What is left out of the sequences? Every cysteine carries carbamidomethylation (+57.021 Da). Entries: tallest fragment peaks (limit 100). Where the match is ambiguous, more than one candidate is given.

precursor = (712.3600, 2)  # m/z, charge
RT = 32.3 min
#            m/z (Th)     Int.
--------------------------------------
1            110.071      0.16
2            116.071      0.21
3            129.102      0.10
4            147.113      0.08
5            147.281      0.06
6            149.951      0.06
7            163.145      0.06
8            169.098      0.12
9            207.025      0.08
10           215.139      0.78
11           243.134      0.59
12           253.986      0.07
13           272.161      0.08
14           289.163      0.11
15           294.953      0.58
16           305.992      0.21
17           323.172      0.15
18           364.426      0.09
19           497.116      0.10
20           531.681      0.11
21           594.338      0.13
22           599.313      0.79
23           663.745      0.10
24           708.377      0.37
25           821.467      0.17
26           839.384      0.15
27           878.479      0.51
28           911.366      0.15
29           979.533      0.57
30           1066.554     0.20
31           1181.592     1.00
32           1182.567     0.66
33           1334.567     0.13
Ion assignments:
- y1+, 116.071
- y2-H2O+, 169.098
- a2+, 215.139
- b2+, 243.134
- TGL internal, 272.161
- y4-H2O+, 323.172
- y6+, 594.338
- y7+, 708.377
- y8+, 821.467
- y9+, 878.479
- y10+, 979.533
- y11+, 1066.554
- y12+, 1181.592
Suggested sequence: IEDSTGLNRPGPAP
How sure: 90%
Modifications: none; Chemical formula: C60H98N18O22; Calculated monoisotopic mass: 1422.7103 Da; Precursor error: -3.4 ppm; Bonds covered: 8 of 13; Protein match: Ribosome quality control complex subunit TCF25 (TCF25, Q9BQ70); Residues: 157-170; Taxon: Homo sapiens; Order not fixed by the main ion series: I1-E2, R9-A13

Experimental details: Species of origin: Homo sapiens. Frag. method: HCD.